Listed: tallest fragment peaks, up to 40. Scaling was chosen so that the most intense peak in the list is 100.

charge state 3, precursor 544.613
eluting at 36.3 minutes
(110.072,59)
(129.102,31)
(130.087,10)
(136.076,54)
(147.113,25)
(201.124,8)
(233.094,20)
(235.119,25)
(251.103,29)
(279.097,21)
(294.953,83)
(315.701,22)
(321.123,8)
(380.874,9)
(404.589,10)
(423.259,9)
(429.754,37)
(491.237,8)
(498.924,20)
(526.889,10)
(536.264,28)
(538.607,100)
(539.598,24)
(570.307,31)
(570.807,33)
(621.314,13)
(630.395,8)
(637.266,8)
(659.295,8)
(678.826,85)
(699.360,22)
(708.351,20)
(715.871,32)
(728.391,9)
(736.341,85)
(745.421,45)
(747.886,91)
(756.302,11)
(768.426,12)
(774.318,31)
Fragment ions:
147.113,y1
630.395,y5
315.701,y5^2
745.421,y6
429.754,y7^2
699.360,y11^2
747.886,y12^2
498.924,y12^3
235.119,b2
659.295,b5
774.318,b6
129.102,y1-H2O
130.087,y1-NH3
728.391,y6-NH3
538.607,parent-H2O^3
637.266,internal PYFND
110.072,imm. H
136.076,imm. Y
Rank 1: HPYFNDLDNQIKK (confidence 0.99)
Modifications: none; Formula: C74H110N20O22; Matched intensity: 51%; Bonds covered: 7 of 12; From protein: Cyclin-dependent kinase 1 (CDK1, P06493); Taxon: Homo sapiens; Observed mass: 1630.817 Da

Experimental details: Source species: Homo sapiens. Tandem mass spectra were obtained by HCD.